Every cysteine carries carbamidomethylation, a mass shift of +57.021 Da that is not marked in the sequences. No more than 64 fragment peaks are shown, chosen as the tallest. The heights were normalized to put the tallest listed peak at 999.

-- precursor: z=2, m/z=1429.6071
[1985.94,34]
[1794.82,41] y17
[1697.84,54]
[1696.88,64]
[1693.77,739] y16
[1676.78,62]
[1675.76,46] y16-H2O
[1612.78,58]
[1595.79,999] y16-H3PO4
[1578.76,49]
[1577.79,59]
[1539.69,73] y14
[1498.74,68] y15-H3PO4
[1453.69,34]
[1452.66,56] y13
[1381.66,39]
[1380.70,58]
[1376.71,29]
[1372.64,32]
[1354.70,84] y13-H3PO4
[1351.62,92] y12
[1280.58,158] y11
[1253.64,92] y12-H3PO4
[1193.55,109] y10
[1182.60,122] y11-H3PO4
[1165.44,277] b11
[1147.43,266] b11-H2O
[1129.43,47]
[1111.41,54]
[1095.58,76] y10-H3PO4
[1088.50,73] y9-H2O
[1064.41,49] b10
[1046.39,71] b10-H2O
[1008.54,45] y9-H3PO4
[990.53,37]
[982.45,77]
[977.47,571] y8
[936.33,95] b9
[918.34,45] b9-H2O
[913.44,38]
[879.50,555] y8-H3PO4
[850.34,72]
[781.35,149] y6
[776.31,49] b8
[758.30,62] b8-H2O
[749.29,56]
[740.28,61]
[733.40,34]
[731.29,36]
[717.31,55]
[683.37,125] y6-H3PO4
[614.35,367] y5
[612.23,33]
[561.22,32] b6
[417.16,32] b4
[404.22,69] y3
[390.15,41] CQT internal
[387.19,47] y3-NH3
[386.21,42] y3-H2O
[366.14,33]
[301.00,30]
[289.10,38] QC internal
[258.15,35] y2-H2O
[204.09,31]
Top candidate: DAETGSSQCQTPGSTASSEPVS[Phospho]PLQEK
Conf.: firm, 99%
Next best: none
Elemental formula: C111H181N32O52PS; Precursor error: +1.2 ppm; Matched intensity: 82%; Bonds covered: 15 of 26; Taxon: Homo sapiens; Precursor neutral mass: 2857.200 Da

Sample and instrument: The sample originates from Homo sapiens. The proteins underwent trypsin digestion. These spectra were measured on Q Exactive HF-X. Note that fragments of known charge are reported as if singly charged.